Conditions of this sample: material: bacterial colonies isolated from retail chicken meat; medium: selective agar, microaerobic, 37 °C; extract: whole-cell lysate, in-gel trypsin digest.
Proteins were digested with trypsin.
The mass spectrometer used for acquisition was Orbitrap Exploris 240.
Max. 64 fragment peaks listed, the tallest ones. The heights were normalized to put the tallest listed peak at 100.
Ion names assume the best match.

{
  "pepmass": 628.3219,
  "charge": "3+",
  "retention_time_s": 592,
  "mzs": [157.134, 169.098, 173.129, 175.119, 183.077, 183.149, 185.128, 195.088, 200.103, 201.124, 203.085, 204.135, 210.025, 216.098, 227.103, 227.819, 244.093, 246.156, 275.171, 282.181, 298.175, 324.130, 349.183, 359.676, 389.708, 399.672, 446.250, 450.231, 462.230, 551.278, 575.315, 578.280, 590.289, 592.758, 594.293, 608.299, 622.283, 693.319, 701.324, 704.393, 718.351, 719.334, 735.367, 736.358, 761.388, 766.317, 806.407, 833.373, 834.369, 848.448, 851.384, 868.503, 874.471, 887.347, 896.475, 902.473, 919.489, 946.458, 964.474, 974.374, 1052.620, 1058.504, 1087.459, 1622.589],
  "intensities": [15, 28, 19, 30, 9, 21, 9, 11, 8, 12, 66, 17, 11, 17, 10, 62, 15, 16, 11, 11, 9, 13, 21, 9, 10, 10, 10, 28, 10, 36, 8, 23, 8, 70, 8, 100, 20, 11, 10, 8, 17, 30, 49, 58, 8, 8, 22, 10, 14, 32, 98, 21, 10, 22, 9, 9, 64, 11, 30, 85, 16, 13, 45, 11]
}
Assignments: LA-CO internal = 157.134 | y1 = 175.119 | LA internal = 185.128 | b2 = 216.098 | QD internal = 244.093 | y3 = 349.183 | b6-NH3(2+) = 359.676 | y4 = 450.231 | y5 = 551.278 | y6-H2O = 590.289 | y6 = 608.299 | b5 = 622.283 | y7-NH3 = 719.334 | b6 = 735.367 | y7 = 736.358 | y8-H2O = 833.373 | b7 = 848.448 | y8 = 851.384 | b8 = 919.489 | y9-H2O = 946.458 | y9 = 964.474
Proposed peptide: SQDKYILAIDQGTTSSR
Posterior probability: 99%
Lower-ranked matches: nothing close
Molecular formula: C79H131N23O30; Intensity explained: 46%; Bonds covered: 12 of 16; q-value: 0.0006; Order not fixed by the main ion series: S1-Q2, D3-Y5